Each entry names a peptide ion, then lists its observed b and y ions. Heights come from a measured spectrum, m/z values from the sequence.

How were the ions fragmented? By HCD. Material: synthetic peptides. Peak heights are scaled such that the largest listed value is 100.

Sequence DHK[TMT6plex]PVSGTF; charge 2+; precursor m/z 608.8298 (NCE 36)
166.086 -- 20 y1+
253.093 -- 68 b2+
267.134 -- 12 y2+
354.206 -- 2 b4++
403.740 -- 15 b5++
411.187 -- 4 y4+
447.256 -- 4 b6++
475.766 -- 5 b7++
510.256 -- 2 y5+
526.290 -- 5 b8++
607.309 -- 27 y6+
610.351 -- 100 b3+
950.526 -- 2 b7+
964.567 -- 22 y7+

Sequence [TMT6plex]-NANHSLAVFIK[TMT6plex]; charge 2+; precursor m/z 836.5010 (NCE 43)
344.213 -- 88 b1+
376.276 -- 100 y1+
377.196 -- 26 b5++
415.250 -- 58 b2+
433.738 -- 10 b6++
469.256 -- 12 b7++
489.360 -- 36 y2+
529.293 -- 97 b3+
636.428 -- 43 y3+
666.352 -- 47 b4+
735.497 -- 16 y4+
753.384 -- 50 b5+
806.534 -- 15 y5+
866.468 -- 31 b6+
919.618 -- 5 y6+
937.505 -- 36 b7+
1006.650 -- 9 y7+
1036.574 -- 12 b8+

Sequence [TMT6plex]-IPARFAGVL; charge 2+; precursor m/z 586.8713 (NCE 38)
132.102 -- 5 y1+
231.170 -- 8 y2+
334.226 -- 15 b4++
343.254 -- 67 b1+
407.760 -- 3 b5++
443.279 -- 3 b6++
471.790 -- 11 b7++
511.344 -- 5 b3+
521.324 -- 14 b8++
662.398 -- 2 y6+
733.436 -- 2 y7+
830.488 -- 100 y8+
942.572 -- 2 b7+
1041.641 -- 1 b8+

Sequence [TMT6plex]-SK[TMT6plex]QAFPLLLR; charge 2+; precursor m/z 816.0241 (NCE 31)
175.119 -- 100 y1+
288.203 -- 10 y2+
317.202 -- 11 b1+
401.287 -- 6 y3+
510.816 -- 38 b5++
559.342 -- 12 b6++
611.424 -- 35 y5+
615.884 -- 53 b7++
657.927 -- 21 y9++
672.426 -- 97 b8++
674.460 -- 18 b2+
728.968 -- 59 b9++
758.492 -- 17 y6+
802.519 -- 18 b3+
829.529 -- 20 y7+
873.556 -- 26 b4+
957.588 -- 24 y8+
1020.624 -- 60 b5+
1230.761 -- 16 b7+
1314.846 -- 12 y9+
1343.845 -- 27 b8+
1456.929 -- 59 b9+